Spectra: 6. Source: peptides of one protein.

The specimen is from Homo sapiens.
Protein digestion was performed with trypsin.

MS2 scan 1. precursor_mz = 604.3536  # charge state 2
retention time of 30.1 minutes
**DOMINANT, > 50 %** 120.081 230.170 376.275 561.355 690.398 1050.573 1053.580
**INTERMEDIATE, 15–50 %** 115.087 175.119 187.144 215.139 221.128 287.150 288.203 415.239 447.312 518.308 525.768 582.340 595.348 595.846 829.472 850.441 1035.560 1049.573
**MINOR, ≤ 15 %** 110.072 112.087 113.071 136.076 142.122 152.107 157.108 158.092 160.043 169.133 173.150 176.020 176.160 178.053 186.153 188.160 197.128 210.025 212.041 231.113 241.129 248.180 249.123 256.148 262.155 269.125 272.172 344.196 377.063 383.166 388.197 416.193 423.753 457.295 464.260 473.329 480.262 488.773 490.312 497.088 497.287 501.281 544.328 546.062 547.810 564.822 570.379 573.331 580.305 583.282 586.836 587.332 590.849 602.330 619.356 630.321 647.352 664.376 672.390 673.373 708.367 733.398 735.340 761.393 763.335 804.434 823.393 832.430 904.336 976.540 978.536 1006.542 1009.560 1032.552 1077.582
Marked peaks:
imm(R-NH3)	112.087
imm(F)	120.081
a2	187.144
b2-H2O	197.128
b2	215.139
int. TF-CO	221.128
intact tag	230.170
int. TF-H2O	231.113
int. TF	249.123
b3-H2O	344.196
y1	376.275
y5-NH3++	415.239
y5++	423.753
y2	447.312
y6-NH3++	488.773
a4	490.312
y6++	497.287
b4-NH3	501.281
b4	518.308
y3-NH3	544.328
y7++	547.810
y3	561.355
p-H2O++	595.348
p-H2O++ 13C	595.846
a5	619.356
b5-NH3	630.321
b5	647.352
y4-H2O	672.390
y4-NH3	673.373
y4	690.398
a6	733.398
b6	761.393
a7	804.434
y5-NH3	829.472
b7	832.430
y6-NH3	976.540
y7-NH3	1077.582
Match: LTFRENAK[+229.1629]
Confidence in the match: 99%
Close rivals: nothing close

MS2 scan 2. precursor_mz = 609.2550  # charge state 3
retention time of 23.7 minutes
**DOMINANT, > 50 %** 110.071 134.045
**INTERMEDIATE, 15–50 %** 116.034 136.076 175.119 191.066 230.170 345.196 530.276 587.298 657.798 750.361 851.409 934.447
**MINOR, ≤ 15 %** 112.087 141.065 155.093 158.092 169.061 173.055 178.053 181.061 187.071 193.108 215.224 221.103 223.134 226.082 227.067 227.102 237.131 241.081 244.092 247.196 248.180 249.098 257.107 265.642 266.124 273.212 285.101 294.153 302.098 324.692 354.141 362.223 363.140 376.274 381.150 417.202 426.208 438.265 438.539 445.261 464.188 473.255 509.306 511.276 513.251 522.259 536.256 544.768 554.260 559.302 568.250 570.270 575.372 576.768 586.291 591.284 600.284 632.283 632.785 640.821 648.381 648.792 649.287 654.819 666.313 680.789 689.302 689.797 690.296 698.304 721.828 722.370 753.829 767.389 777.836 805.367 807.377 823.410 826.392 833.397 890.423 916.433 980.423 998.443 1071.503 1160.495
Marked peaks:
imm(H)	110.071
y1-H2O	116.034
y1	134.045
imm(Y)	136.076
int. EG-H2O	169.061
y2-H2O	173.055
int. EG	187.071
y2	191.066
intact tag	230.170
int. QD	244.092
int. M[+15.9949]H-CO	257.107
int. HQ	266.124
int. M[+15.9949]H	285.101
y3-H2O	302.098
b1	345.196
int. HQD	381.150
a2	445.261
b2	473.255
b3-NH3	513.251
b3	530.276
a4	559.302
b8++	568.250
b4-NH3	570.270
b4	587.298
b9++	632.283
b9++ 13C	632.785
b10-H2O++	680.789
b10++	689.797
b10++ 13C	690.296
a5	722.370
b5	750.361
b11++	753.829
a6	823.410
b6-H2O	833.397
b6	851.409
b7-CH4SO	934.447
b7	998.443
b8-CH4SO	1071.503
Match: [+229.1629]-DQGGYTM[+15.9949]HQDQEGD
Confidence in the match: 99%
Close rivals: nothing close

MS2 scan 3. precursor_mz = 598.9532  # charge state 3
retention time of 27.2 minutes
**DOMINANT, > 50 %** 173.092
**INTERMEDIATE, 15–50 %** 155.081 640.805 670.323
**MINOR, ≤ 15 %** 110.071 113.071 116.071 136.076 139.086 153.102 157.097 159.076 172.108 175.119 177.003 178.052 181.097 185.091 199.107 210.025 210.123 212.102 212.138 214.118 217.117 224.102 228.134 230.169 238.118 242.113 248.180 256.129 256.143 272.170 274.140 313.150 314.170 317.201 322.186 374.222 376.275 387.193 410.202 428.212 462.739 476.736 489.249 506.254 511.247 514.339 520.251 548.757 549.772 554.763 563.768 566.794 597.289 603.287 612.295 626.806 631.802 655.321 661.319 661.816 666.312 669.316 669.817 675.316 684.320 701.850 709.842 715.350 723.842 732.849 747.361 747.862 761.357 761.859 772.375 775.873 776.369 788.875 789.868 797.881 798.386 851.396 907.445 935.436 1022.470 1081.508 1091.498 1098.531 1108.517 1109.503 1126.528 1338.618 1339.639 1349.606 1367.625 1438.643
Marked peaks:
imm(Y)	136.076
y2-H2O	155.081
int. SP-CO	157.097
int. GT	159.076
y2	173.092
int. TP-H2O	181.097
int. SP	185.091
int. TP	199.107
int. SPG-H2O	224.102
intact tag	230.169
int. SPG	242.113
y3-H2O	256.129
y3	274.140
y4-H2O	313.150
b4-H2O++	314.170
b1	317.201
b2	374.222
y5-H2O	410.202
y5	428.212
b7++	476.736
b3	489.249
b8-H2O++	511.247
b8++	520.251
b9-H2O++	554.763
b9++	563.768
b10-H2O++	603.287
b10++	612.295
b11-H2O++	631.802
b11++	640.805
y8	669.316
b12-H2O++	675.316
b12++	684.320
b5-NH3	715.350
b13-H2O++	723.842
b13++	732.849
b14++	761.357
b14++ 13C	761.859
b6-NH3	772.375
b16-H2O++	851.396
b7-NH3	935.436
b8-NH3	1022.470
a9	1098.531
b9-H2O	1108.517
b9-NH3	1109.503
b9	1126.528
a12	1339.639
b12	1367.625
Match: [+229.1629]-SGDRSGYSSPGSPGTPG
Confidence in the match: 99%
Close rivals: nothing close

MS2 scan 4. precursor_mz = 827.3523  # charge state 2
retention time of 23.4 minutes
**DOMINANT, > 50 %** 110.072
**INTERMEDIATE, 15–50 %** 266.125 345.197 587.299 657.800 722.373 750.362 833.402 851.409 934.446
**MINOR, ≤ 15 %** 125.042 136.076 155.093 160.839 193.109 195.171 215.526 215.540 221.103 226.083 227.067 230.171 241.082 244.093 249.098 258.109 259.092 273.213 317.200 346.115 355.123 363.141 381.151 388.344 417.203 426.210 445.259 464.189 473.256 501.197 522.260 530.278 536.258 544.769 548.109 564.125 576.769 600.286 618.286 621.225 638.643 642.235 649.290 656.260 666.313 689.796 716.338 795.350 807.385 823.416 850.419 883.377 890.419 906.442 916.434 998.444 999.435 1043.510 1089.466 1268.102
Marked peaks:
imm(H)	110.072
imm(Y)	136.076
intact tag	230.171
int. QD	244.093
y2-H2O	258.109
y2-NH3	259.092
int. HQ	266.125
a1	317.200
b1	345.197
int. HQD	381.151
a2	445.259
b2	473.256
y4-H2O	501.197
b3	530.278
b4	587.299
y5	656.260
b10++	689.796
b5	750.362
p-CH4SO++	795.350
a6	823.416
b6-H2O	833.402
b6	851.409
b7-CH4SO	934.446
b7	998.444
Match: [+229.1629]-DQGGYTM[+15.9949]HQDQE
Confidence in the match: 99%
Close rivals: nothing close

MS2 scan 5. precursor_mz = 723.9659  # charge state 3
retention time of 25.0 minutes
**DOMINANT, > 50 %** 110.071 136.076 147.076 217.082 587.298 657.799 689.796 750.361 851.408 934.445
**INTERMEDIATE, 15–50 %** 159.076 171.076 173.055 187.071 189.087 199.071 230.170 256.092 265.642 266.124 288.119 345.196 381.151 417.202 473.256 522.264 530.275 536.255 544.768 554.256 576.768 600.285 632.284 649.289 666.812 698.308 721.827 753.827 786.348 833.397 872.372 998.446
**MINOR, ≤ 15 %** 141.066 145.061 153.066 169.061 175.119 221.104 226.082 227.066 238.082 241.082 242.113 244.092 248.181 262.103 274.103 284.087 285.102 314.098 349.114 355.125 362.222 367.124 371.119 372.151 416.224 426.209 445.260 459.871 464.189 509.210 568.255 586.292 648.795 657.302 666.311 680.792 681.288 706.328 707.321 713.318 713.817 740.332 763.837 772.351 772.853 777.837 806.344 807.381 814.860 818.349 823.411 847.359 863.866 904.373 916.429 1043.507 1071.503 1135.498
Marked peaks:
imm(H)	110.071
imm(Y)	136.076
y2	147.076
intact tag	230.170
y3-H2O	244.092
int. GDT-H2O	256.092
y3	262.103
int. GDT	274.103
int. TDA	288.119
b1	345.196
int. QDQ	372.151
int. HQD	381.151
a2	445.260
b2	473.256
int. HQDQ	509.210
b3	530.275
b8++	568.255
b4	587.298
b9++	632.284
b10-H2O++	680.792
b10-NH3++	681.288
b10++	689.796
b5	750.361
b11++	753.827
b12++	818.349
a6	823.411
b6-H2O	833.397
b6	851.408
b14++	904.373
b7-CH4SO	934.445
b7	998.446
b8-CH4SO	1071.503
b8	1135.498
Match: [+229.1629]-DQGGYTM[+15.9949]HQDQEGDTDAG
Confidence in the match: 99%
Close rivals: nothing close

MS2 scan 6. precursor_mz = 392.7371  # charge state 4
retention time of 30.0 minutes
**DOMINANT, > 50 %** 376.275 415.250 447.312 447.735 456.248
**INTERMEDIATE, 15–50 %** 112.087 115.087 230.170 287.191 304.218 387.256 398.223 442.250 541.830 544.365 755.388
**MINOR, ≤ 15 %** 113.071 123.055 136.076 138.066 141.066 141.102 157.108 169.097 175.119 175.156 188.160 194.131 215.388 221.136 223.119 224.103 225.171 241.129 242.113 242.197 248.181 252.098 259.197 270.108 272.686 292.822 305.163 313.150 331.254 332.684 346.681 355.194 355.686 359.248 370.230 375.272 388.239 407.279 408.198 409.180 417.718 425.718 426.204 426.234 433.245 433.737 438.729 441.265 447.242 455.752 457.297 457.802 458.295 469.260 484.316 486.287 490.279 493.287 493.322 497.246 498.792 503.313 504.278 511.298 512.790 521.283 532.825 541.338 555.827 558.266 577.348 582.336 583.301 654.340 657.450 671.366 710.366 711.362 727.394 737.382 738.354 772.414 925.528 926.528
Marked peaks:
imm(R-NH3)	112.087
int. PA-CO	141.102
int. PA	169.097
intact tag	230.170
int. N[-17.0265]AT-H2O	252.098
a1	259.197
int. N[-17.0265]AT	270.108
y3++	272.686
b1	287.191
y1-NH3	359.248
y1	376.275
a2	387.256
p-H2O++++	388.239
b2-NH3	398.223
y5++	407.279
b2	415.250
b7-H2O++	447.242
y2	447.312
b7-NH3++	447.735
b7++	456.248
y6++	457.802
a3	458.295
b3-NH3	469.260
y7-H2O++	484.316
b3	486.287
y7++	493.322
b8-NH3++	504.278
b8++	512.790
y8-H2O++	532.825
y8++	541.830
y3	544.365
y9++	577.348
b4	583.301
b5	654.340
y4	657.450
a6	727.394
b6-H2O	737.382
b6-NH3	738.354
b6	755.388
Match: [+229.1629]-GQAN[-17.0265]ATRIPAK[+229.1629]
Confidence in the match: 90%
Close rivals: nothing close

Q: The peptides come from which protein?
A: Microtubule-associated protein tau (MAPT, P10636).

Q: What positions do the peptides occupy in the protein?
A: DQGGYTMHQDQE (25-36), DQGGYTMHQDQEGD (25-38), DQGGYTMHQDQEGDTDAG (25-42), GQANATRIPAK (481-491), SGDRSGYSSPGSPGTPG (508-524), LTFRENAK (693-700).

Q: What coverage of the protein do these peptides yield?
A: covered=54; length=758 residues; coverage=7%